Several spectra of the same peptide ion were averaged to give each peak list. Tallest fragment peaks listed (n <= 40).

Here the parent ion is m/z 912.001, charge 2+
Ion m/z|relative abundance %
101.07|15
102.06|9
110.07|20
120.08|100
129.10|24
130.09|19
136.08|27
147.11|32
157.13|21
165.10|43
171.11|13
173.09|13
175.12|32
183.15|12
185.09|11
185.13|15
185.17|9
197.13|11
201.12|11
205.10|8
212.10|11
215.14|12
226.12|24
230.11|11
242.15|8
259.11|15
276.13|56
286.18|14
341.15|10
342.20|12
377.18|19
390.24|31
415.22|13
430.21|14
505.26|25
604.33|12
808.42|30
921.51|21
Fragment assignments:
  147.11 y1
  390.24 y4
  505.26 y5
  604.33 y6
  808.42 y8
  921.51 y9
  276.13 b2
  377.18 b3
  129.10 y1-H2O
  130.09 y1-NH3
  259.11 b2-NH3
  430.21 b4-H2O
  157.13 internal-AI-CO
  171.11 internal-IG
  173.09 internal-TA
  185.13 internal-AI
  205.10 internal-GF
  212.10 internal-QT-H2O
  230.11 internal-QT
  286.18 internal-TAI
  342.20 internal-ELV
  415.22 internal-TAIE
  101.07 imm Q
  102.06 imm E
  120.08 imm F
Possible sequences: {"FQTAIELVIGFVN(+0.98)GSVK": "secure"}
Formula: C85H135N19O25
Protein match: ATP synthase subunit a (atpB, P0AB98)
Position in protein: 75-91
Species: Escherichia coli
Order taken from the database: F1-Q2, A4-V8, G10-F11, G14-V16

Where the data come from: The sample is from Escherichia coli. Method used for fragmentation: HCD.